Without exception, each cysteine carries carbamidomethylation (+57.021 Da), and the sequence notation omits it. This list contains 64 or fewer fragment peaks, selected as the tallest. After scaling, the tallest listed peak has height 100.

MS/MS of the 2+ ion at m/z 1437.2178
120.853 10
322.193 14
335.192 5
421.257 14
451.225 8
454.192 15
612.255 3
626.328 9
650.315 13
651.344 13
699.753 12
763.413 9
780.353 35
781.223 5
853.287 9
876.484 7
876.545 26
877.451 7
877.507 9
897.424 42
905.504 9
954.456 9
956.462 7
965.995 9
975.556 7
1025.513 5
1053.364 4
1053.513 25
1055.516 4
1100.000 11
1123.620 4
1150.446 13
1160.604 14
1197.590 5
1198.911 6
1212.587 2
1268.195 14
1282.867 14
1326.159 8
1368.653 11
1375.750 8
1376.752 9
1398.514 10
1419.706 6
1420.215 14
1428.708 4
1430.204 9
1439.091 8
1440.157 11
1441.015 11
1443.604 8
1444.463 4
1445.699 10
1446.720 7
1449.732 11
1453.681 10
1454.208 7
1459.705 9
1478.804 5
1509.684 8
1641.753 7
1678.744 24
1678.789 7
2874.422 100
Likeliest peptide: (pyro)-QIDAGSGSVVGVNNNNEIFVLIDNVFR
Confidence in the match: 0.90
Lower-ranked matches: -
Monoisotopic mass: 2872.4355 Da
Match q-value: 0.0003
From protein: Fish-egg lectin-like (LOC113054166, A0A6P6KSN4)
Location: 31-57
Annotated peaks:
| m/z | ion |
|---|---|
| 322.193 | y(2) |
| 421.257 | y(3) |
| 612.255 | b(7) |
| 650.315 | y(5) |
| 763.413 | y(6) |
| 780.353 | b(9)-H2O |
| 876.484 | y(7) |
| 897.424 | b(10) |
| 954.456 | b(11) |
| 975.556 | y(8) |
| 1025.513 | a(12) |
| 1053.513 | b(12) |
| 1428.708 | p-NH3++ |
| 1478.804 | y(12) |
| 1509.684 | b(16) |

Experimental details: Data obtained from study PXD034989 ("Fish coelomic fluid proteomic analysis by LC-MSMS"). Protease for the digest: trypsin. The mass spectrometer used for acquisition was timsTOF Pro.